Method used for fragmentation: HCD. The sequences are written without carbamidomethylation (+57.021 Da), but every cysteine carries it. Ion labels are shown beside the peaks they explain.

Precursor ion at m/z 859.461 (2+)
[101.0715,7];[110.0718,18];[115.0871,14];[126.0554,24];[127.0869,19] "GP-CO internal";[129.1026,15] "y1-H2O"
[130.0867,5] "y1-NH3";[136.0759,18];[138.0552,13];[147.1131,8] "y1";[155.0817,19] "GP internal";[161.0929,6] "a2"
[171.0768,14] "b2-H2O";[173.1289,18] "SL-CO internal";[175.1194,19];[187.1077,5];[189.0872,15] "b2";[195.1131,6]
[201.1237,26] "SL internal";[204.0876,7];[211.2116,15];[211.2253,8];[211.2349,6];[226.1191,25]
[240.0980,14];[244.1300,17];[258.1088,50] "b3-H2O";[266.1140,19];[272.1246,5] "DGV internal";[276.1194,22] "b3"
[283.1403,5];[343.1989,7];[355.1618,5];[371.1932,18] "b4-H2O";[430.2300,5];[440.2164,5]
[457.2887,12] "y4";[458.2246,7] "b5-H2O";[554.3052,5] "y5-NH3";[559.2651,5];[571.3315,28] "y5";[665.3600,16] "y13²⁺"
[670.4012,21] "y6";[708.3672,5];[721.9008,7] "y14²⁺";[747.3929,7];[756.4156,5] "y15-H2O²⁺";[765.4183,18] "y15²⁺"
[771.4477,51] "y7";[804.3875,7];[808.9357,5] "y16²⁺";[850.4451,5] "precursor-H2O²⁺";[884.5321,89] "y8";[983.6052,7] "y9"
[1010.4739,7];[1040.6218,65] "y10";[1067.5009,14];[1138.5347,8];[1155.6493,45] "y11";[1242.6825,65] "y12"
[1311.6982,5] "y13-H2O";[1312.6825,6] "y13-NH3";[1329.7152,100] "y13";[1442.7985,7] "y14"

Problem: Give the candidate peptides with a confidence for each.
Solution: TSSLSSDGVLTVNGPRK
Certainty: 99%
Could also be: none

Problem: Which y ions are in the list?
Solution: y1, y4, y5, y6, y7, y8, y9, y10, y11, y12, y13, y14, y15 and y16.

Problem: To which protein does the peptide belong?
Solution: Alpha-crystallin B chain (CRYAB, P02511), residues 134 to 150.

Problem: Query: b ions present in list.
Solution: b2 and b3.